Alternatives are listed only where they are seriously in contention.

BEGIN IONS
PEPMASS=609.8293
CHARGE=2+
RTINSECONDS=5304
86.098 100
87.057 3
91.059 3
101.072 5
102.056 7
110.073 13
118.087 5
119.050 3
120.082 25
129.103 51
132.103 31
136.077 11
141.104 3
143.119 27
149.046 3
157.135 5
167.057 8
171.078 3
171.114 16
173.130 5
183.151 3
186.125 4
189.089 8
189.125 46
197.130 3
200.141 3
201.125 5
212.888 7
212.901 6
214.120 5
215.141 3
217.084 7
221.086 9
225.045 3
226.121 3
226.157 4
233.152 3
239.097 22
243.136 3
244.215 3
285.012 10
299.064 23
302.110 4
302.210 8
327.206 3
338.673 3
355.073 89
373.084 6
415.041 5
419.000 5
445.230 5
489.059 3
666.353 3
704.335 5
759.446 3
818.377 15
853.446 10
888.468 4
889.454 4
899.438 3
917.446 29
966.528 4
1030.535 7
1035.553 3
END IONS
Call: KEEM[Oxidation]GIGGVLGL
Match confidence: 90%
Modifications: oxidation on M4; Elemental formula: C52H91N13O18S; Calculated monoisotopic mass: 1217.6326 Da; Explained intensity: 40%; Cleavages seen: 5 of 11; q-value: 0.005; Species: Homo sapiens; Precursor neutral mass: 1217.644 Da
Identified fragments: Imm-L/I (86.098), Imm-E (102.056), y1 (132.103), y2-H2O (171.114), y2 (189.125), internal-GGV (214.120), y3 (302.210), internal-IGGV (327.206), b6 (704.335), b8 (818.377), b9-CH4SO (853.446), a9 (889.454), b9-H2O (899.438), b9 (917.446), b10-CH4SO (966.528), b10 (1030.535)

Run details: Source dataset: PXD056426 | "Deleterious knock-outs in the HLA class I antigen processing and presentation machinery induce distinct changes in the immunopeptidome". Organism(s): Homo sapiens. Sample conditions: strain: HAP1; material: cultured cells; extract: HLA class I immunopeptides (W6/32 immunoprecipitation). No protease was added before measurement. Instrument: Q Exactive HF, HCD.